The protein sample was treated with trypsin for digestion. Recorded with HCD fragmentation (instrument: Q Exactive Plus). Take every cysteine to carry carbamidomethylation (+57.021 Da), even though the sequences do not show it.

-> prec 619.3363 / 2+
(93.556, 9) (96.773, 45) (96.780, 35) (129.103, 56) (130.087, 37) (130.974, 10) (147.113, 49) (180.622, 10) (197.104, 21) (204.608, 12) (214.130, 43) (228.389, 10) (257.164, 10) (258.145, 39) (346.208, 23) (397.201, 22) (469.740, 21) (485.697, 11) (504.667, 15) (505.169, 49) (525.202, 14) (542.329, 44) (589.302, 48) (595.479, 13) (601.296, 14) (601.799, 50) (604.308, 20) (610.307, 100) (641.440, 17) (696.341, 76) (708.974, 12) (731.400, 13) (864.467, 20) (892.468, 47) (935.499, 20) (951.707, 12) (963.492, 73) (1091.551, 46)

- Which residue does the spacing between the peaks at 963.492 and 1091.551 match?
  The distance between the peaks is 128.059, which fits the residue mass of glutamine (Q), 128.059.

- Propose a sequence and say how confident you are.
  GRPGQAEPVAQK
Confidence in the match: 0.99

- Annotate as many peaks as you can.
  696.341 b7+, 963.492 b10+, 129.103 y1-H2O+, 147.113 y1+, 892.468 b9+, 1091.551 b11+, 542.329 y5+, 214.130 b2+, 258.145 y2-NH3+, 130.087 y1-NH3+, 346.208 y3+, 397.201 b8++, 197.104 b2-NH3+, 864.467 a9+, 935.499 a10+

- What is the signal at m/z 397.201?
  The ion b8++ accounts for m/z 397.201: the first 8 residues (GRPGQAEP), charge 2+.

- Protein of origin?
  HTH-type transcriptional repressor AllR (allR, P0ACN6, Escherichia coli), residues 8 to 19.

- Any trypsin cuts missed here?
  No site was missed.